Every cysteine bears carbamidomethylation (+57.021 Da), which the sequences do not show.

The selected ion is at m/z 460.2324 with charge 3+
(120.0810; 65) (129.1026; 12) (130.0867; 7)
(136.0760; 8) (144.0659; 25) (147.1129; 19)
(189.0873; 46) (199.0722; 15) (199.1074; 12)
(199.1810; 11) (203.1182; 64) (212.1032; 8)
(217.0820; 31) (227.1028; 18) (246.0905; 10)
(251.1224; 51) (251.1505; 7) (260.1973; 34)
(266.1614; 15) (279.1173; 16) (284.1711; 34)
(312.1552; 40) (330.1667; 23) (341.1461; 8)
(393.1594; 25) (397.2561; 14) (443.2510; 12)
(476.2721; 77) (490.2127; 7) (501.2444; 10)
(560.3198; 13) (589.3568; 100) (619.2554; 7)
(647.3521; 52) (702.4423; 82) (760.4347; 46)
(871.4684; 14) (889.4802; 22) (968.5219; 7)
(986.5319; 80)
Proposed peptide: FMNPELSYLHK (0.99)
PTMs: none | Molecular formula: C64H95N15O17S | Monoisotopic mass: 1377.6751 Da | Mass error: +0.2 ppm | Backbone bonds with an ion: 9 of 10 | Neutral mass: 1377.675 Da | Order not shown by the fragments: F1-M2
Assignments: Imm-F 120.0810, y1-H2O 129.1026, y1-NH3 130.0867, Imm-Y 136.0760, y1 147.1129, PE-CO internal 199.1074, NP internal 212.1032, PE internal 227.1028, MN internal 246.0905, a2 251.1224, LH internal 251.1505, y2-H2O 266.1614, b2 279.1173, y2 284.1711, ELS-H2O internal 312.1552, ELS internal 330.1667, NPE internal 341.1461, b3 393.1594, y3 397.2561, b4 490.2127, SYLH internal 501.2444, y4 560.3198, b5 619.2554, y5 647.3521, y6 760.4347, y7-H2O 871.4684, y7 889.4802, y8-H2O 968.5219, y8 986.5319

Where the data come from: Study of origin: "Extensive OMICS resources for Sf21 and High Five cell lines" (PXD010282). Organisms in this study: Spodoptera frugiperda and Trichoplusia ni. Sample details: strain: High Five; material: cells; extract: tryptic peptides, high pH reversed-phase prefractionated; method: MaxQuant Andromeda peak list, HCD FTMS. Protease used: trypsin. The software merged each recognised isotope cluster into one peak at charge 1.